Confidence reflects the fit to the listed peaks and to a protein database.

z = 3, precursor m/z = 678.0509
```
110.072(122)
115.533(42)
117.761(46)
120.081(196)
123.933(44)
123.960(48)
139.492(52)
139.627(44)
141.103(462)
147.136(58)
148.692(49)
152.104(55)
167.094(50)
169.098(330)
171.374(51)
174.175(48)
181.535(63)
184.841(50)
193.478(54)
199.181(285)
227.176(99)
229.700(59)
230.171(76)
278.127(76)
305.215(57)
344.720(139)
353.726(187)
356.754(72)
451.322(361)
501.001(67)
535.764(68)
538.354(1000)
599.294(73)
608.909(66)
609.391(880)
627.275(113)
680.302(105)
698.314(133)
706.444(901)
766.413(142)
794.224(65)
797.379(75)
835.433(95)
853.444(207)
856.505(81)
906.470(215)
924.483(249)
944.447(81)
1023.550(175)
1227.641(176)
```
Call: ILSDVTHSAVFGVPASK[TMTpro]
Confidence: 99%
Mods: a TMTpro tag on K17 | Elemental formula: C86[13C]7H151N21[15N]2O27 | Precursor error: -0.8 ppm | Share of listed intensity explained: 76% | Bonds covered: 10 of 16 | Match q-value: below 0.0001 | Source protein: AP2-associated protein kinase 1 (Aak1, Q3UHJ0) | Position in protein: 633-649 | Organism: Mus musculus | Precursor neutral mass: 2031.131 Da | Order not shown by the fragments: S3-H7, F11-G12
Marked peaks: [(110.072, "imm. H"), (120.081, "imm. F"), (141.103, "PA-CO internal"), (169.098, "PA internal"), (199.181, "a2+"), (227.176, "b2+"), (305.215, "intact tag"), (344.720, "y4-H2O++"), (353.726, "y4++"), (451.322, "y1+"), (538.354, "y2+"), (609.391, "y3+"), (706.444, "y4+"), (766.413, "b7+"), (835.433, "b8-H2O+"), (853.444, "b8+"), (906.470, "b9-H2O+"), (924.483, "b9+"), (1023.550, "b10+"), (1227.641, "b12+")]

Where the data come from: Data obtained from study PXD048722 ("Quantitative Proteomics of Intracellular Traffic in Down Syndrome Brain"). The sample material stems from Mus musculus. The proteins were cleaved with trypsin. Tandem mass spectra were obtained on Orbitrap Fusion.